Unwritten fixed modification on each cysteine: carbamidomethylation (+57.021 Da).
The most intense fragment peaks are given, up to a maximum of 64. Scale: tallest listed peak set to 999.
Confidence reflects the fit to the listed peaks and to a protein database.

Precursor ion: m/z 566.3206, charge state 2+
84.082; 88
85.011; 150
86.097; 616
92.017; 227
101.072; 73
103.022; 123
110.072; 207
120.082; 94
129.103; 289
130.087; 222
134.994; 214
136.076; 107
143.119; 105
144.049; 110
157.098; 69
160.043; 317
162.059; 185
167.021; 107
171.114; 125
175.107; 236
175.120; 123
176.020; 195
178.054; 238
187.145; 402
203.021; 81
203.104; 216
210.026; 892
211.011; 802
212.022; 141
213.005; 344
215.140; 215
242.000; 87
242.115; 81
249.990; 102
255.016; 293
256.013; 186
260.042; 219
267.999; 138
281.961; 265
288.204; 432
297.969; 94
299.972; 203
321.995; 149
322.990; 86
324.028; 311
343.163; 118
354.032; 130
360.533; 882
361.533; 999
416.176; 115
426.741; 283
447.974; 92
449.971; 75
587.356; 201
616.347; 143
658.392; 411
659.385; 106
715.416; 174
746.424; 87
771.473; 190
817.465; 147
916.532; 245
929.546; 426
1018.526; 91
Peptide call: TTGTIAALDLR, 99%
Matched intensity: 20%
Backbone bonds with an ion: 6 of 10
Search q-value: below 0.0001
Residues the ladder does not order: G3-T4, A7-D9
Peak assignments: L/I immonium = 86.097 | a2 = 175.107 | y1 = 175.120 | b2 = 203.104 | b3-H2O = 242.115 | y2 = 288.204 | b4-H2O = 343.163 | y5 = 587.356 | y6 = 658.392 | y7 = 771.473 | y9 = 929.546

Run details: The proteins had been digested by trypsin. The data come from Q Exactive.